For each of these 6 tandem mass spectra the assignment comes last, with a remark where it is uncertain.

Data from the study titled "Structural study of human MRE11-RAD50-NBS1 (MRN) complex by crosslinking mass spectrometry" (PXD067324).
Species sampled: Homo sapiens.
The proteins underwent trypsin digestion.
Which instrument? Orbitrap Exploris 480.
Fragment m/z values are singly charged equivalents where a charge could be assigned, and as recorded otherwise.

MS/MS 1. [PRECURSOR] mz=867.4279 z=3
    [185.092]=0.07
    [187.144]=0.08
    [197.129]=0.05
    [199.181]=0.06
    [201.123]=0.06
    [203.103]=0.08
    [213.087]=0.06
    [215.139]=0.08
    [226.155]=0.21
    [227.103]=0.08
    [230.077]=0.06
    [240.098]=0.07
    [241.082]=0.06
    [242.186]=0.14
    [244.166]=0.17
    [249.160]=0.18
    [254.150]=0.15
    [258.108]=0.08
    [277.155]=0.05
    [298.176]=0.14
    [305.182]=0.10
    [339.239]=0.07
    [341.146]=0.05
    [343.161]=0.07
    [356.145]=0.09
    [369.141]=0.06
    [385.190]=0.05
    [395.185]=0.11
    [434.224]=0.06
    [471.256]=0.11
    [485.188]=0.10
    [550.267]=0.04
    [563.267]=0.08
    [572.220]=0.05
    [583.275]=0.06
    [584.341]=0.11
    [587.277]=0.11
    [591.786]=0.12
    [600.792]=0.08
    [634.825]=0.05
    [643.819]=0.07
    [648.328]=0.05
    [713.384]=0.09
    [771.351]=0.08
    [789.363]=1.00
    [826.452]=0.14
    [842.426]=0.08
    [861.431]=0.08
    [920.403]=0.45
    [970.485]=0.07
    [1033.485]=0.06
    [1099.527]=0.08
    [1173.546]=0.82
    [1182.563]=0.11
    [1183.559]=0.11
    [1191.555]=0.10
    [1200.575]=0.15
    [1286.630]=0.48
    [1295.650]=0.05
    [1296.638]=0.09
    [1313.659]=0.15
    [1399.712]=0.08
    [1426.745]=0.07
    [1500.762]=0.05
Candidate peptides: no peptide assigned

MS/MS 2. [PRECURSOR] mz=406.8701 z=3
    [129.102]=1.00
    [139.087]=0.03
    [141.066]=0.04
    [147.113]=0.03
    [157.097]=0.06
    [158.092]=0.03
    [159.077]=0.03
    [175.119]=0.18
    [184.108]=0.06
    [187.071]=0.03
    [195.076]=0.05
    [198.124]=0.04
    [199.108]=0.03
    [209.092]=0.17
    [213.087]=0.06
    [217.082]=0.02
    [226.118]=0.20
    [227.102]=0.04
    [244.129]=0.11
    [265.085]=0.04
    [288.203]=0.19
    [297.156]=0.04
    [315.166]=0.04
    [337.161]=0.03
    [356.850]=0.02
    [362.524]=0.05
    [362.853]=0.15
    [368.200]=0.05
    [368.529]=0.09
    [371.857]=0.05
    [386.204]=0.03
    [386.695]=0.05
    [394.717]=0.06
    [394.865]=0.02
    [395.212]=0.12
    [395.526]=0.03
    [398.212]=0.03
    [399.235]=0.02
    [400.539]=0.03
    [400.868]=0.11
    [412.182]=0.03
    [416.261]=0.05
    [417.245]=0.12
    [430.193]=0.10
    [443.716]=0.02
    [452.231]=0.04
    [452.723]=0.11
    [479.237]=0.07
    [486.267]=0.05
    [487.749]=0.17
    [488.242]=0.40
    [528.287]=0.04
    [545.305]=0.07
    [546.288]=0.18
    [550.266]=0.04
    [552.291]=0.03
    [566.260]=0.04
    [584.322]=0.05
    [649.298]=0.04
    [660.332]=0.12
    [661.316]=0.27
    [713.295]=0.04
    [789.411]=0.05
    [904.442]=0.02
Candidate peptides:
1) DKADKDEQ(deam)IR (firm, 98%)
Fragment ions:
    [129.102]=1.00 (?)
    [139.087]=0.03 (?)
    [141.066]=0.04 (?)
    [147.113]=0.03 (?)
    [157.097]=0.06 (?)
    [158.092]=0.03 (y_1-NH3)
    [159.077]=0.03 (internal-AD-CO)
    [175.119]=0.18 (y_1)
    [184.108]=0.06 (?)
    [187.071]=0.03 (internal-AD)
    [195.076]=0.05 (?)
    [198.124]=0.04 (?)
    [199.108]=0.03 (?)
    [209.092]=0.17 (?)
    [213.087]=0.06 (?)
    [217.082]=0.02 (?)
    [226.118]=0.20 (b_2-H2O)
    [227.102]=0.04 (b_2-NH3)
    [244.129]=0.11 (b_2)
    [265.085]=0.04 (?)
    [288.203]=0.19 (y_2)
    [297.156]=0.04 (b_3-H2O)
    [315.166]=0.04 (b_3)
    [337.161]=0.03 (b_6^2)
    [356.850]=0.02 (?)
    [362.524]=0.05 (?)
    [362.853]=0.15 (?)
    [368.200]=0.05 (?)
    [368.529]=0.09 (y_9^3)
    [371.857]=0.05 (?)
    [386.204]=0.03 (y_6-H2O^2)
    [386.695]=0.05 (y_6-NH3^2)
    [394.717]=0.06 (?)
    [394.865]=0.02 (?)
    [395.212]=0.12 (y_6^2)
    [395.526]=0.03 (?)
    [398.212]=0.03 (?)
    [399.235]=0.02 (y_3-H2O)
    [400.539]=0.03 (?)
    [400.868]=0.11 (parent-H2O^3)
    [412.182]=0.03 (b_4-H2O)
    [416.261]=0.05 (?)
    [417.245]=0.12 (y_3)
    [430.193]=0.10 (b_4)
    [443.716]=0.02 (y_7-H2O^2)
    [452.231]=0.04 (?)
    [452.723]=0.11 (y_7^2)
    [479.237]=0.07 (y_8-H2O^2)
    [486.267]=0.05 (?)
    [487.749]=0.17 (?)
    [488.242]=0.40 (y_8^2)
    [528.287]=0.04 (?)
    [545.305]=0.07 (?)
    [546.288]=0.18 (y_4)
    [550.266]=0.04 (?)
    [552.291]=0.03 (y_9^2)
    [566.260]=0.04 (?)
    [584.322]=0.05 (?)
    [649.298]=0.04 (?)
    [660.332]=0.12 (?)
    [661.316]=0.27 (y_5)
    [713.295]=0.04 (?)
    [789.411]=0.05 (y_6)
    [904.442]=0.02 (y_7)

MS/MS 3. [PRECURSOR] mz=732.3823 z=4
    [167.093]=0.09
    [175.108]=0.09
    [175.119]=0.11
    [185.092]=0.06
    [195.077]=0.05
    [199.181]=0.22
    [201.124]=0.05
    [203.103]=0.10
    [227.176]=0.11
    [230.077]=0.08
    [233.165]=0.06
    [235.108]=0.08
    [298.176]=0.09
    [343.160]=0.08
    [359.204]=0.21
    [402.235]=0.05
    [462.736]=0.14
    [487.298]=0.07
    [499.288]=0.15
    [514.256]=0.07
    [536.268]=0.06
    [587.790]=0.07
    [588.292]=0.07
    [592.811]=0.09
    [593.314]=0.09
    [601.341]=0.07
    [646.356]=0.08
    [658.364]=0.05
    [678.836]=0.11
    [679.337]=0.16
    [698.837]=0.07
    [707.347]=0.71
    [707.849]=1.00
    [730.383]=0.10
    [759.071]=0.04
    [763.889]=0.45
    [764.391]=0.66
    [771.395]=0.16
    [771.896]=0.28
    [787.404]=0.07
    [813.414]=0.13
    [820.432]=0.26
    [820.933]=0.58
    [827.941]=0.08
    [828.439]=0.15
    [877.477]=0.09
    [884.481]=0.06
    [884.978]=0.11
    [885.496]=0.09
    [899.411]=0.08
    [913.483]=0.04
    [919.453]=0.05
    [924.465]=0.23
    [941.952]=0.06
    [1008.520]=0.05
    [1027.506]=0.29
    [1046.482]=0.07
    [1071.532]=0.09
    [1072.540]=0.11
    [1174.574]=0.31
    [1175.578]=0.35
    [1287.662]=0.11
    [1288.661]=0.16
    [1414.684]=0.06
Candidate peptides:
1) LAQENEVDFILLGGDLFHENK(cam)PSRK (speculative, 20%)
2) LAQENEVDFILLGGDLFH(cam)ENKPSRK (speculative, 15%)
Fragment ions under the best match:
    [167.093]=0.09 (?)
    [175.108]=0.09 (?)
    [175.119]=0.11 (?)
    [185.092]=0.06 (?)
    [195.077]=0.05 (?)
    [199.181]=0.22 (?)
    [201.124]=0.05 (?)
    [203.103]=0.10 (?)
    [227.176]=0.11 (?)
    [230.077]=0.08 (?)
    [233.165]=0.06 (?)
    [235.108]=0.08 (?)
    [298.176]=0.09 (?)
    [343.160]=0.08 (?)
    [359.204]=0.21 (?)
    [402.235]=0.05 (?)
    [462.736]=0.14 (?)
    [487.298]=0.07 (y_4)
    [499.288]=0.15 (?)
    [514.256]=0.07 (?)
    [536.268]=0.06 (?)
    [587.790]=0.07 (?)
    [588.292]=0.07 (?)
    [592.811]=0.09 (?)
    [593.314]=0.09 (?)
    [601.341]=0.07 (?)
    [646.356]=0.08 (?)
    [658.364]=0.05 (?)
    [678.836]=0.11 (?)
    [679.337]=0.16 (?)
    [698.837]=0.07 (?)
    [707.347]=0.71 (?)
    [707.849]=1.00 (?)
    [730.383]=0.10 (?)
    [759.071]=0.04 (?)
    [763.889]=0.45 (?)
    [764.391]=0.66 (?)
    [771.395]=0.16 (y_13^2)
    [771.896]=0.28 (y_13^2 M+1)
    [787.404]=0.07 (?)
    [813.414]=0.13 (?)
    [820.432]=0.26 (?)
    [820.933]=0.58 (?)
    [827.941]=0.08 (y_14^2)
    [828.439]=0.15 (y_14^2 M+1)
    [877.477]=0.09 (?)
    [884.481]=0.06 (y_15^2)
    [884.978]=0.11 (y_15^2 M+1)
    [885.496]=0.09 (?)
    [899.411]=0.08 (b_8)
    [913.483]=0.04 (?)
    [919.453]=0.05 (?)
    [924.465]=0.23 (?)
    [941.952]=0.06 (?)
    [1008.520]=0.05 (?)
    [1027.506]=0.29 (?)
    [1046.482]=0.07 (b_9)
    [1071.532]=0.09 (?)
    [1072.540]=0.11 (?)
    [1174.574]=0.31 (?)
    [1175.578]=0.35 (?)
    [1287.662]=0.11 (?)
    [1288.661]=0.16 (?)
    [1414.684]=0.06 (?)

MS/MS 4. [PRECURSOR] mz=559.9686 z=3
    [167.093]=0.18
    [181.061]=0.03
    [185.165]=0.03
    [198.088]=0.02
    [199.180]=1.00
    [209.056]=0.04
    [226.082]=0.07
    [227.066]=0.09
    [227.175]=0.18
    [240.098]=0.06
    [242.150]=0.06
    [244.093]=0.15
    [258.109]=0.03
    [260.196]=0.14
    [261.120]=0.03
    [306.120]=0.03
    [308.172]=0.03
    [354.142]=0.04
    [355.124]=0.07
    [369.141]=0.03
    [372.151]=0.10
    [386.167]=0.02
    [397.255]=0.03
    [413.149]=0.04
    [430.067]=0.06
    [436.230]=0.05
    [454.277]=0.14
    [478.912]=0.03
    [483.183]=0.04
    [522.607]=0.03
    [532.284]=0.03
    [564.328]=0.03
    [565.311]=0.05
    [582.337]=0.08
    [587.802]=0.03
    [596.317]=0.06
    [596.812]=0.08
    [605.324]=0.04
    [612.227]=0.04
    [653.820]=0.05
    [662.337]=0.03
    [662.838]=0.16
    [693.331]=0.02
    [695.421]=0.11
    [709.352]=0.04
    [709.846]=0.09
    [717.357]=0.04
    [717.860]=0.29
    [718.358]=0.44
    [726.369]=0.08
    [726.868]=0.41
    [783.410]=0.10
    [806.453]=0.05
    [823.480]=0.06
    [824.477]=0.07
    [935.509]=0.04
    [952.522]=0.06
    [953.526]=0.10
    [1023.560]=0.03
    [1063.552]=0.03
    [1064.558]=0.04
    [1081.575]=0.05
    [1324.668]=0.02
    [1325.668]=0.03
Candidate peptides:
1) LIQDQQEQIQH(cam)LK (fair, 75%)
Fragment ions:
    [167.093]=0.18 (?)
    [181.061]=0.03 (?)
    [185.165]=0.03 (?)
    [198.088]=0.02 (?)
    [199.180]=1.00 (a_2)
    [209.056]=0.04 (?)
    [226.082]=0.07 (?)
    [227.066]=0.09 (?)
    [227.175]=0.18 (b_2)
    [240.098]=0.06 (internal-QE-H2O)
    [242.150]=0.06 (internal-IQ)
    [244.093]=0.15 (internal-QD)
    [258.109]=0.03 (internal-QE)
    [260.196]=0.14 (y_2)
    [261.120]=0.03 (?)
    [306.120]=0.03 (?)
    [308.172]=0.03 (internal-H(cam)L)
    [354.142]=0.04 (?)
    [355.124]=0.07 (?)
    [369.141]=0.03 (?)
    [372.151]=0.10 (internal-QDQ)
    [386.167]=0.02 (internal-QQE)
    [397.255]=0.03 (?)
    [413.149]=0.04 (?)
    [430.067]=0.06 (?)
    [436.230]=0.05 (internal-IQH(cam))
    [454.277]=0.14 (y_3)
    [478.912]=0.03 (?)
    [483.183]=0.04 (?)
    [522.607]=0.03 (?)
    [532.284]=0.03 (y_8-NH3^2)
    [564.328]=0.03 (y_4-H2O)
    [565.311]=0.05 (y_4-NH3)
    [582.337]=0.08 (y_4)
    [587.802]=0.03 (?)
    [596.317]=0.06 (?)
    [596.812]=0.08 (?)
    [605.324]=0.04 (?)
    [612.227]=0.04 (?)
    [653.820]=0.05 (y_10-NH3^2)
    [662.337]=0.03 (y_10^2)
    [662.838]=0.16 (?)
    [693.331]=0.02 (?)
    [695.421]=0.11 (y_5)
    [709.352]=0.04 (b_6-NH3)
    [709.846]=0.09 (?)
    [717.357]=0.04 (y_11-H2O^2)
    [717.860]=0.29 (?)
    [718.358]=0.44 (?)
    [726.369]=0.08 (?)
    [726.868]=0.41 (?)
    [783.410]=0.10 (?)
    [806.453]=0.05 (y_6-NH3)
    [823.480]=0.06 (y_6)
    [824.477]=0.07 (?)
    [935.509]=0.04 (?)
    [952.522]=0.06 (y_7)
    [953.526]=0.10 (?)
    [1023.560]=0.03 (?)
    [1063.552]=0.03 (y_8-NH3)
    [1064.558]=0.04 (y_8-NH3 M+1)
    [1081.575]=0.05 (?)
    [1324.668]=0.02 (?)
    [1325.668]=0.03 (?)

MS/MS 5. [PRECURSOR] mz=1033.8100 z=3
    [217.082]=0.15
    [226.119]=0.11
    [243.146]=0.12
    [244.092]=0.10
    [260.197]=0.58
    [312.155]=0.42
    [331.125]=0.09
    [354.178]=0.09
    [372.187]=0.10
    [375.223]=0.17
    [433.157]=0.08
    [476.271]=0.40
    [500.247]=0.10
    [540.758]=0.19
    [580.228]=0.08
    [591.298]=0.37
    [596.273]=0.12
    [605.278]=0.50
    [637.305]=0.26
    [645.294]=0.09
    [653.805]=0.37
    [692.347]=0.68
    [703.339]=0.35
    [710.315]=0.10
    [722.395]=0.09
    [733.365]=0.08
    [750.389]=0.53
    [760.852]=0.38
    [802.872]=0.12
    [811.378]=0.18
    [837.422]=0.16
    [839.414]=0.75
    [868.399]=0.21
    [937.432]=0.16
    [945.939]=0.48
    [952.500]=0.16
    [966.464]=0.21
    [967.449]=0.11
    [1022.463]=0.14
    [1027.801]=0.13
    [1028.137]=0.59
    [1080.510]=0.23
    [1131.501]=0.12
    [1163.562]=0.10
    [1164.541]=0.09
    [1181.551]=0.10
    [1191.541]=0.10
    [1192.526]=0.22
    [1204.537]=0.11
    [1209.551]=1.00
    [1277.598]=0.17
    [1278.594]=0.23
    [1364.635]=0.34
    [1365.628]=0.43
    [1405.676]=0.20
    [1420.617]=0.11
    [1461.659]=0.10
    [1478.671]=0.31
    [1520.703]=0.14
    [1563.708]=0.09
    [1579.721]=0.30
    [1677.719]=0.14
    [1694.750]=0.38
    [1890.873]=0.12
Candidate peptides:
1) NKEQHLSENEPVDTNSD(-h2o)NNLFTDTDLK (fair, 75%)
2) NKEQHLSENEPVDTNS(-h2o)DNNLFTDTDLK (speculative, 10%)
Fragment ions under the best match:
    [217.082]=0.15 (internal-SE)
    [226.119]=0.11 (b_2-NH3)
    [243.146]=0.12 (b_2)
    [244.092]=0.10 (internal-EN)
    [260.197]=0.58 (y_2)
    [312.155]=0.42 (internal-PVD)
    [331.125]=0.09 (internal-SEN)
    [354.178]=0.09 (b_3-H2O)
    [372.187]=0.10 (b_3)
    [375.223]=0.17 (y_3)
    [433.157]=0.08 (internal-TDTD)
    [476.271]=0.40 (y_4)
    [500.247]=0.10 (b_4)
    [540.758]=0.19 (b_9^2)
    [580.228]=0.08 (?)
    [591.298]=0.37 (y_5)
    [596.273]=0.12 (b_10-H2O^2)
    [605.278]=0.50 (b_10^2)
    [637.305]=0.26 (b_5)
    [645.294]=0.09 (b_11-NH3^2)
    [653.805]=0.37 (b_11^2)
    [692.347]=0.68 (y_6)
    [703.339]=0.35 (b_12^2)
    [710.315]=0.10 (?)
    [722.395]=0.09 (a_6)
    [733.365]=0.08 (b_6-NH3)
    [750.389]=0.53 (b_6)
    [760.852]=0.38 (b_13^2)
    [802.872]=0.12 (?)
    [811.378]=0.18 (b_14^2)
    [837.422]=0.16 (b_7)
    [839.414]=0.75 (y_7)
    [868.399]=0.21 (b_15^2)
    [937.432]=0.16 (y_17-NH3^2)
    [945.939]=0.48 (y_17^2)
    [952.500]=0.16 (y_8)
    [966.464]=0.21 (b_8)
    [967.449]=0.11 (?)
    [1022.463]=0.14 (?)
    [1027.801]=0.13 (parent-H2O^3)
    [1028.137]=0.59 (parent-NH3^3)
    [1080.510]=0.23 (b_9)
    [1131.501]=0.12 (?)
    [1163.562]=0.10 (y_10-NH3)
    [1164.541]=0.09 (?)
    [1181.551]=0.10 (a_10)
    [1191.541]=0.10 (b_10-H2O)
    [1192.526]=0.22 (b_10-NH3)
    [1204.537]=0.11 (b_21^2)
    [1209.551]=1.00 (b_10)
    [1277.598]=0.17 (y_11)
    [1278.594]=0.23 (y_11 M+1)
    [1364.635]=0.34 (y_12)
    [1365.628]=0.43 (y_12 M+1)
    [1405.676]=0.20 (b_12)
    [1420.617]=0.11 (b_25^2)
    [1461.659]=0.10 (y_13-NH3)
    [1478.671]=0.31 (y_13)
    [1520.703]=0.14 (b_13)
    [1563.708]=0.09 (?)
    [1579.721]=0.30 (y_14)
    [1677.719]=0.14 (y_15-NH3)
    [1694.750]=0.38 (y_15)
    [1890.873]=0.12 (y_17)

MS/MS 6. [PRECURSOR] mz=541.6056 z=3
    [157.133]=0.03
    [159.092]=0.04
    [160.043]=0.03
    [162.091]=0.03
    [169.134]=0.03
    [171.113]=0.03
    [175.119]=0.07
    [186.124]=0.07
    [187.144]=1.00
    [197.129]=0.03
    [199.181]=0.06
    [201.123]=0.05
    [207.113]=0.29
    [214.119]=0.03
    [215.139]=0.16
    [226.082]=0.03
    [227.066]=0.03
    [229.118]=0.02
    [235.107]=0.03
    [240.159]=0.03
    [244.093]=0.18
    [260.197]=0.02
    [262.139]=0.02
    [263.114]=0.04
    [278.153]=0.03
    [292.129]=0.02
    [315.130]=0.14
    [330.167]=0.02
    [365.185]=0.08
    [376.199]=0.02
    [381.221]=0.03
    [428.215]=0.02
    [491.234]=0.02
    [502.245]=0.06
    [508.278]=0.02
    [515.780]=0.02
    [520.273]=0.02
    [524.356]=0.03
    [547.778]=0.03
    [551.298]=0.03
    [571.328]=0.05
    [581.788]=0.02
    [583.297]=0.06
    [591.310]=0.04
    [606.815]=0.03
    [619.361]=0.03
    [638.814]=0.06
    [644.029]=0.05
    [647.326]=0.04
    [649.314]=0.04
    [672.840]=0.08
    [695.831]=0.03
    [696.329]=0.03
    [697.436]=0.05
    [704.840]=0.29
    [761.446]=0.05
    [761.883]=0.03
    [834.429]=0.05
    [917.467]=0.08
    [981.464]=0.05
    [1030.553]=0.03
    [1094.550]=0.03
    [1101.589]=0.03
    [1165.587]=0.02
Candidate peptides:
1) TLDQAIM(ox)K(cam)FHSMK (fair, 75%)
Fragment ions:
    [157.133]=0.03 (?)
    [159.092]=0.04 (?)
    [160.043]=0.03 (?)
    [162.091]=0.03 (?)
    [169.134]=0.03 (?)
    [171.113]=0.03 (?)
    [175.119]=0.07 (?)
    [186.124]=0.07 (?)
    [187.144]=1.00 (a_2)
    [197.129]=0.03 (b_2-H2O)
    [199.181]=0.06 (?)
    [201.123]=0.05 (internal-LD-CO)
    [207.113]=0.29 (?)
    [214.119]=0.03 (?)
    [215.139]=0.16 (b_2)
    [226.082]=0.03 (?)
    [227.066]=0.03 (?)
    [229.118]=0.02 (internal-LD)
    [235.107]=0.03 (?)
    [240.159]=0.03 (?)
    [244.093]=0.18 (internal-DQ)
    [260.197]=0.02 (?)
    [262.139]=0.02 (?)
    [263.114]=0.04 (?)
    [278.153]=0.03 (y_2)
    [292.129]=0.02 (?)
    [315.130]=0.14 (internal-DQA)
    [330.167]=0.02 (b_3)
    [365.185]=0.08 (y_3)
    [376.199]=0.02 (?)
    [381.221]=0.03 (?)
    [428.215]=0.02 (internal-LDQA)
    [491.234]=0.02 (y_7^2)
    [502.245]=0.06 (y_4)
    [508.278]=0.02 (?)
    [515.780]=0.02 (y_8-CH4SO^2)
    [520.273]=0.02 (parent-CH4SO^3)
    [524.356]=0.03 (?)
    [547.778]=0.03 (y_8^2)
    [551.298]=0.03 (y_9-CH4SO^2)
    [571.328]=0.05 (?)
    [581.788]=0.02 (?)
    [583.297]=0.06 (y_9^2)
    [591.310]=0.04 (?)
    [606.815]=0.03 (?)
    [619.361]=0.03 (?)
    [638.814]=0.06 (y_10-NH3^2)
    [644.029]=0.05 (?)
    [647.326]=0.04 (y_10^2)
    [649.314]=0.04 (y_5)
    [672.840]=0.08 (y_11-CH4SO^2)
    [695.831]=0.03 (y_11-H2O^2)
    [696.329]=0.03 (y_11-NH3^2)
    [697.436]=0.05 (?)
    [704.840]=0.29 (y_11^2)
    [761.446]=0.05 (?)
    [761.883]=0.03 (?)
    [834.429]=0.05 (y_6)
    [917.467]=0.08 (y_7-CH4SO)
    [981.464]=0.05 (y_7)
    [1030.553]=0.03 (y_8-CH4SO)
    [1094.550]=0.03 (y_8)
    [1101.589]=0.03 (y_9-CH4SO)
    [1165.587]=0.02 (y_9)